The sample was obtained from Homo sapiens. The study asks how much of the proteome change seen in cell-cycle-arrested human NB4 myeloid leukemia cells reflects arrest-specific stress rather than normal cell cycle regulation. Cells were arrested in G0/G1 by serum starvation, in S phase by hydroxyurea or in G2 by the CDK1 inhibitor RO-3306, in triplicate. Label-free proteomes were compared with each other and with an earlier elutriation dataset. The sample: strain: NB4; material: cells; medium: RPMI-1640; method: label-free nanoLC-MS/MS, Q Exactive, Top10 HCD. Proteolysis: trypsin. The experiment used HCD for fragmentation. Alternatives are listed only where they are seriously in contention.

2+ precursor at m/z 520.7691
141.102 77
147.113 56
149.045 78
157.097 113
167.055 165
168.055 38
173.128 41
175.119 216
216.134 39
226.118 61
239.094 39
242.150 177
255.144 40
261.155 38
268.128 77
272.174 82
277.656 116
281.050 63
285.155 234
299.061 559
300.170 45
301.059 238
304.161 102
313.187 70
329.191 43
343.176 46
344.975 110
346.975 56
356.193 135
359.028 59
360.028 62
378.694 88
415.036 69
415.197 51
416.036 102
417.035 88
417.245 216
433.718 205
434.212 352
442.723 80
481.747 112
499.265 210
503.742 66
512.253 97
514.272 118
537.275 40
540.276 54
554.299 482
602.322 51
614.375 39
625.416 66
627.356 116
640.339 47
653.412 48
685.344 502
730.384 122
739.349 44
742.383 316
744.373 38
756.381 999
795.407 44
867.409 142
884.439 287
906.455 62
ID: [Carbamyl]-LQAMHLER
Chance of being right: 0.99
Elemental formula: C43H73N15O13S
Protein: RNA cytosine C(5)-methyltransferase NSUN2 (NSUN2, Q08J23)
Residues: 401-408
Peaks accounted for:
mz,ion
756.38,y6
685.34,y5
554.30,y4
434.21,y7-NH3²⁺
884.44,y7
285.16,b2
175.12,y1
417.25,y3
867.41,y7-NH3
356.19,b3
277.66,y4²⁺
157.10,b1
304.16,y2
512.25,parent-NH3²⁺
378.69,y6²⁺
442.72,y7²⁺
268.13,b2-NH3
343.18,y5²⁺
739.35,y6-NH3
537.28,y4-NH3